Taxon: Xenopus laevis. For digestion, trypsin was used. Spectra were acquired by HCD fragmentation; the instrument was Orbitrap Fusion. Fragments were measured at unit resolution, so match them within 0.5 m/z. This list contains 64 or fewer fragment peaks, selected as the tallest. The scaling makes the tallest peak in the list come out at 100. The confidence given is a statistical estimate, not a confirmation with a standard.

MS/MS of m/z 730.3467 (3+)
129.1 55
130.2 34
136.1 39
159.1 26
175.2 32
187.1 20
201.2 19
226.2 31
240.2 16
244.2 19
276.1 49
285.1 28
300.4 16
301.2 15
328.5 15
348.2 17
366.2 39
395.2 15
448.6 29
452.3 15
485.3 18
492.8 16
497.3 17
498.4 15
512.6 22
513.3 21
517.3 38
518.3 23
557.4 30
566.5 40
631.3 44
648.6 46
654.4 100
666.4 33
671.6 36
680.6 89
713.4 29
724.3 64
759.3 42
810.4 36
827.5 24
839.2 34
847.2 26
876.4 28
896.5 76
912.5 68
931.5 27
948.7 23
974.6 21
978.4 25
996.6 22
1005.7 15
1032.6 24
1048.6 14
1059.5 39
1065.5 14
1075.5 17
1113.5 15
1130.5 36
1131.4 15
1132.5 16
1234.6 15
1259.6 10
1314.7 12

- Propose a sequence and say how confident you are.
  1. LDHFDESSQAYHQLLETR: high

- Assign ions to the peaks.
  136.1 = imm. Y, 175.2 = y1, 201.2 = a2, 276.1 = y2, 348.2 = b3-H2O, 366.2 = b3, 485.3 = a4, 631.3 = y5, 654.4 = y16+++, 724.3 = prec-H2O+++, 759.3 = y6, 827.5 = b14-H2O++, 839.2 = y14++, 896.5 = y7, 912.5 = y15++, 931.5 = b8, 1059.5 = y8 or b9, 1130.5 = y9 or b10